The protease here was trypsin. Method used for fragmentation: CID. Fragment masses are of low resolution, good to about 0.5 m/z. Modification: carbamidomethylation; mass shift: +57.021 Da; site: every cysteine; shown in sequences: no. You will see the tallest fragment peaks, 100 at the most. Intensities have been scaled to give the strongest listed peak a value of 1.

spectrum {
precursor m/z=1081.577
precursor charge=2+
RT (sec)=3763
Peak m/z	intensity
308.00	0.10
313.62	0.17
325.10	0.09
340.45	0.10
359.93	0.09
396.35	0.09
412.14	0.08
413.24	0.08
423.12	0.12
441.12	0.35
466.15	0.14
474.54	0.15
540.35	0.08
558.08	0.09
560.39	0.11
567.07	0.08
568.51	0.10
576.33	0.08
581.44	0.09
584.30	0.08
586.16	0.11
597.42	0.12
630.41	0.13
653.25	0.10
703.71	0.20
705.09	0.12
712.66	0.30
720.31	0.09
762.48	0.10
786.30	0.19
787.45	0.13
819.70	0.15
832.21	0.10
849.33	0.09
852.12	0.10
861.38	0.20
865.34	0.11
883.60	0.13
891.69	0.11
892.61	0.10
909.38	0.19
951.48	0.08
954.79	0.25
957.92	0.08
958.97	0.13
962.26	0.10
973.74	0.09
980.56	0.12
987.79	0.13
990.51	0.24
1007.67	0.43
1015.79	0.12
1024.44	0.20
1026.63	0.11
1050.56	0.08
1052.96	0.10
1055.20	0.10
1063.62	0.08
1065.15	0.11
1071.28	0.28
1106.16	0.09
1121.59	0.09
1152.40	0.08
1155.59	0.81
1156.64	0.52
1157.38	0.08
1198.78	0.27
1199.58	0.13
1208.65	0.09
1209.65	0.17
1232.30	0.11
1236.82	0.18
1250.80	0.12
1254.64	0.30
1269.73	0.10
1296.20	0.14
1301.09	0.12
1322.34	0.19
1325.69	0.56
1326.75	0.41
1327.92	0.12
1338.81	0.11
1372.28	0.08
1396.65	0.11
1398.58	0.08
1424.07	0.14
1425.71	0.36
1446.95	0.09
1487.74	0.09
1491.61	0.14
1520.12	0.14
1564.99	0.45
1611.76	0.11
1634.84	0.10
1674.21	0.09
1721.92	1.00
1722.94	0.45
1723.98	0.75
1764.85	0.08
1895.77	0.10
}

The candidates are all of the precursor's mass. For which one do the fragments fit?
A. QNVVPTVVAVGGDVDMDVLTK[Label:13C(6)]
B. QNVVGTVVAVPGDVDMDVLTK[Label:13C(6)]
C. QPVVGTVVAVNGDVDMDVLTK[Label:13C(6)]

A: QNVVPTVVAVGGDVDMDVLTK[Label:13C(6)]. The b and y ion matches total 13 for A, 8 for B and 6 for C.

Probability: 99%
Labelled peaks: b3-NH3 at 325.10 | a4 at 413.24 | b4 at 441.12 | y5 at 581.44 | y15(2+) at 762.48 | b10-NH3 at 990.51 | b10 at 1007.67 | b12 at 1121.59 | y11 at 1155.59 | y11 isotope at 1156.64 | a13 at 1208.65 | b13 at 1236.82 | y12 at 1254.64 | y13 at 1325.69 | y13 isotope at 1326.75 | y17 at 1721.92 | y17 isotope at 1722.94